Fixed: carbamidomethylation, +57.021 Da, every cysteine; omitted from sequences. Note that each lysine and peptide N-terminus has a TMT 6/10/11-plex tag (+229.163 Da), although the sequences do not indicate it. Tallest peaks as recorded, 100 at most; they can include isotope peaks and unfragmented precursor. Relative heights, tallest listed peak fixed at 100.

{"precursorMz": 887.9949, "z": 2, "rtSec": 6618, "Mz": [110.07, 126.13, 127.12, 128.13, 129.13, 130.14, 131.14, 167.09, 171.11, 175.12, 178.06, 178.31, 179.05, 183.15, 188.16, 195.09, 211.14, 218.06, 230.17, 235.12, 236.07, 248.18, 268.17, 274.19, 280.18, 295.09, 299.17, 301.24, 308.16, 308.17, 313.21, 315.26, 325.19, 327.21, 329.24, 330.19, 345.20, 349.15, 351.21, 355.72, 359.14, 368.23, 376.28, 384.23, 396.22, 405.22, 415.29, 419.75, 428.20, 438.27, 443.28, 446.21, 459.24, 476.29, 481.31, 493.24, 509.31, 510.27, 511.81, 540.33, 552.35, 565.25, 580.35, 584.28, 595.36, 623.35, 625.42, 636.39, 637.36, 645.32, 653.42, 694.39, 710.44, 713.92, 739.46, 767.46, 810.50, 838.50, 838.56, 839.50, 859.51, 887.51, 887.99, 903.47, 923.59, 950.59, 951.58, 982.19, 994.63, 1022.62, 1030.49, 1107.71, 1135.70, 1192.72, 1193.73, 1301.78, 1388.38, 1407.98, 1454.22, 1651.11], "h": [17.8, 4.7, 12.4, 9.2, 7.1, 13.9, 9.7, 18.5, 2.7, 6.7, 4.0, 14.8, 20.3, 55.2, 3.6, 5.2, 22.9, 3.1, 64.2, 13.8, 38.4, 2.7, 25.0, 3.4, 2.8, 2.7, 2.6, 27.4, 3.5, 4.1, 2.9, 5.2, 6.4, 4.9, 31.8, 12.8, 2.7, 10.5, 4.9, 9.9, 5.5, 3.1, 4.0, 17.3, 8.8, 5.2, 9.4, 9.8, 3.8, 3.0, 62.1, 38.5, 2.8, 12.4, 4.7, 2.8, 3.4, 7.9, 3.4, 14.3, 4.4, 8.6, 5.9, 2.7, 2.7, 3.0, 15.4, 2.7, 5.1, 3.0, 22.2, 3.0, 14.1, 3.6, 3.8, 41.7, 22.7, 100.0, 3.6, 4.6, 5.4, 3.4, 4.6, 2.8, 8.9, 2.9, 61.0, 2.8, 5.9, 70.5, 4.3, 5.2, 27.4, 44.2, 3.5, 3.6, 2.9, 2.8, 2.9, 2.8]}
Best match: VNPLGGAIALGHPLGC (high)
Formula: C76[13C]4H132N21[15N]O21S | Calculated monoisotopic mass: 1773.9763 Da | Mass error: -0.6 ppm | Explained intensity: 81% | Backbone bonds with an ion: 15 of 15 | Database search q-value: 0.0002 | Neutral mass: 1773.975 Da | Residues whose order the peaks leave open: none
Annotated peaks: [(110.07, "immonium H"), (126.13, "reporter"), (127.12, "reporter"), (128.13, "reporter"), (129.13, "reporter"), (130.14, "reporter"), (131.14, "reporter"), (167.09, "internal GH-CO"), (171.11, "internal LG"), (179.05, "y1"), (183.15, "internal PL-CO"), (195.09, "internal GH"), (211.14, "internal PL"), (218.06, "y2-H2O"), (230.17, "intact tag"), (235.12, "internal HP"), (236.07, "y2"), (268.17, "internal PLG"), (299.17, "internal LGGA"), (301.24, "a1"), (308.17, "internal LGH"), (325.19, "internal NPL"), (329.24, "b1"), (349.15, "y3"), (396.22, "internal PLGGA"), (405.22, "internal LGHP"), (415.29, "a2"), (428.20, "y4-H2O"), (443.28, "b2"), (446.21, "y4"), (509.31, "internal PLGGAI"), (540.33, "b3"), (625.42, "a4"), (636.39, "b4-NH3"), (653.42, "b4"), (710.44, "b5"), (713.92, "b13++"), (739.46, "a6"), (767.46, "b6"), (810.50, "a7"), (838.50, "b7"), (839.50, "b7 iso1"), (887.99, "p++"), (923.59, "a8"), (951.58, "b8"), (994.63, "a9"), (1022.62, "b9"), (1107.71, "a10"), (1135.70, "b10"), (1192.72, "b11"), (1193.73, "b11 iso1")]

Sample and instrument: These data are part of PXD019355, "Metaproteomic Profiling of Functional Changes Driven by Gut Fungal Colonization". The origin of the sample is Mus musculus. The sample: material: jejunal tissue. Cleaved with trypsin. Tandem mass spectra were obtained on Orbitrap Fusion Lumos by means of HCD fragmentation.